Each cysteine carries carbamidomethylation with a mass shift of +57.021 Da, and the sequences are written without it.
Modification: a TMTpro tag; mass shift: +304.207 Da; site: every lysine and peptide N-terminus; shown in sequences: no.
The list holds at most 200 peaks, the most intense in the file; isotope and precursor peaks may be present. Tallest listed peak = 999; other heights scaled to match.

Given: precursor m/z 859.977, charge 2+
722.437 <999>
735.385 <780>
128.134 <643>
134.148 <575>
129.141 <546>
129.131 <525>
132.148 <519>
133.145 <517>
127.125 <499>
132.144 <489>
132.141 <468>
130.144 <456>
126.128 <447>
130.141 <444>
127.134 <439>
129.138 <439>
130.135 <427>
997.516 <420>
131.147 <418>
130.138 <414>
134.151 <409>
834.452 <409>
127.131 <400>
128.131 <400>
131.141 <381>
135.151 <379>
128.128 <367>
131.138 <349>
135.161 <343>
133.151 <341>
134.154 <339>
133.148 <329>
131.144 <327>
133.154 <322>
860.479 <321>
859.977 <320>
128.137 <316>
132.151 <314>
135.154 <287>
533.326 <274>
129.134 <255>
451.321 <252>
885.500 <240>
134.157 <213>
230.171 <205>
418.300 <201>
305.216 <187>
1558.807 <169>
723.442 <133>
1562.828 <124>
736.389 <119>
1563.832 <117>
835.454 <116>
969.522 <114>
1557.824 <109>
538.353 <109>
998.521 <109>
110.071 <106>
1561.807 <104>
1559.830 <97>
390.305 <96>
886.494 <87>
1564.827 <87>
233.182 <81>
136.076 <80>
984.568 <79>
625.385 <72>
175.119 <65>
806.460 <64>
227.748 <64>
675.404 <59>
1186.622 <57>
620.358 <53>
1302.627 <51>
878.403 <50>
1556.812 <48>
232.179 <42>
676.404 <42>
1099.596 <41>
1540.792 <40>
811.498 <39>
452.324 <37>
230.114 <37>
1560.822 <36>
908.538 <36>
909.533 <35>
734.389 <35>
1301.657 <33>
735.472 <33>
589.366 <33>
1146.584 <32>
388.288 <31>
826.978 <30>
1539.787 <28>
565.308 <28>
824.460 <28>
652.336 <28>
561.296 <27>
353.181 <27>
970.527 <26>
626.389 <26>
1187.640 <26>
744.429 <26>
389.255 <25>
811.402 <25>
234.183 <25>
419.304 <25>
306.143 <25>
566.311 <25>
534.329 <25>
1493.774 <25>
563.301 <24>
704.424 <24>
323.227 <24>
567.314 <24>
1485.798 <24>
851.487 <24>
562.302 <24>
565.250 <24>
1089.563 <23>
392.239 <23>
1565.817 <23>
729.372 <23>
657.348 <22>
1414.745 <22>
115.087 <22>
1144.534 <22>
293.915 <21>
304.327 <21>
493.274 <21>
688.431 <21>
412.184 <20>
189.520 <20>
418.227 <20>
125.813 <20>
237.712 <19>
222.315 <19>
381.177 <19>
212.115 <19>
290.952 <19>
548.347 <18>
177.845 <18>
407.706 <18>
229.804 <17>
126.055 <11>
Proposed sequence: LDSDVYPSSK
Match confidence: 0.99
Not ruled out: none close
PTMs: only the fixed ones; Molecular formula: C64[13C]14H125N13[15N]4O25; Calculated monoisotopic mass: 1717.9384 Da; Matched intensity: 86%; Bond coverage: 9 of 9; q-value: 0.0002; Observed mass: 1717.939 Da
Marked peaks: y1 +K (451.321) | y2 +S (538.353) | y3 +S (625.385) | y4 +P (722.437) | y5 +Y (885.500) | y6 +V (984.568) | y7 +D (1099.596) | y8 +S (1186.622) | y9 +D (1301.657) | b1 +L (418.300) | b2 +D (533.326) | b3 +S (620.358) | b4 +D (735.385) | b5 +V (834.452) | b6 +Y (997.516) | y4-H2O (704.424) | a1 (390.305) | a5 (806.460) | a6 (969.522) | precursor++ (859.977) | Imm-Y (136.076) | intact tag (305.216) | reporter ion (126.128) | reporter ion (127.125) | reporter ion (127.131) | reporter ion (127.134) | reporter ion (128.128) | reporter ion (128.131) | reporter ion (128.134) | reporter ion (128.137) | reporter ion (129.131) | reporter ion (129.134) | reporter ion (129.138) | reporter ion (129.141) | reporter ion (130.135) | reporter ion (130.138) | reporter ion (130.141) | reporter ion (130.144) | reporter ion (131.138) | reporter ion (131.141) | reporter ion (131.144) | reporter ion (131.147) | reporter ion (132.141) | reporter ion (132.144) | reporter ion (132.148) | reporter ion (132.151) | reporter ion (133.145) | reporter ion (133.148) | reporter ion (133.151) | reporter ion (133.154) | reporter ion (134.148) | reporter ion (134.151) | reporter ion (134.154) | reporter ion (134.157) | reporter ion (135.151) | reporter ion (135.154) | reporter ion (135.161) | b1 isotope (419.304) | y1 isotope (452.324) | b2 isotope (534.329) | y3 isotope (626.389) | y4 isotope (723.442) | b4 isotope (736.389) | b5 isotope (835.454) | precursor++ isotope (860.479) | a6 isotope (970.527) | b6 isotope (998.521)

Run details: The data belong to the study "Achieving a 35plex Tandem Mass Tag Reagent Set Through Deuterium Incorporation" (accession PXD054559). In terms of species, the sample is from Homo sapiens. Experimental condition: material: cells. Peptides were produced with trypsin as the protease. Peptide fragmentation: HCD.